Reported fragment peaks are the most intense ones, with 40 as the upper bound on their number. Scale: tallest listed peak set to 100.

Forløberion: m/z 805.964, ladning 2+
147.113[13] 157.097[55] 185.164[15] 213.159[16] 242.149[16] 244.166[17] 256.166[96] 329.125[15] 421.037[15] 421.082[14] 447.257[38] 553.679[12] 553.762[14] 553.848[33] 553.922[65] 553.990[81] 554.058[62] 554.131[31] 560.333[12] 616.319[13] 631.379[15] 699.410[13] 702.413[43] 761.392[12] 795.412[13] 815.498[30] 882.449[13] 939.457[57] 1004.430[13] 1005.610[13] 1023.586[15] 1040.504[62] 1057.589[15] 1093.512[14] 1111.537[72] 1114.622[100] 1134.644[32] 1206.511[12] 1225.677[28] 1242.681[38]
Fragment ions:
147.113: y1
447.257: y4
560.333: y5
631.379: y6
702.413: y7
815.498: y8
1057.589: y10
1114.622: y11
1242.681: y12
157.097: b1
256.166: b2
Best candidate: [Carbamyl]-IVLQGNQLAALTQAK, probability 99%
Modifications: carbamylation on the N-terminus | Intensity explained: 37% | Backbone bonds with an ion: 11 of 14 | Observed mass: 1609.913 Da | Stretches of unproven order: N6-Q7, T12-A14

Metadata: Species sampled: Homo sapiens. Conditions of this sample: strain: NB4; material: cells; medium: RPMI-1640; method: label-free nanoLC-MS/MS, Q Exactive, Top10 HCD. Protein cleavage by trypsin. MS/MS fragmentation: HCD.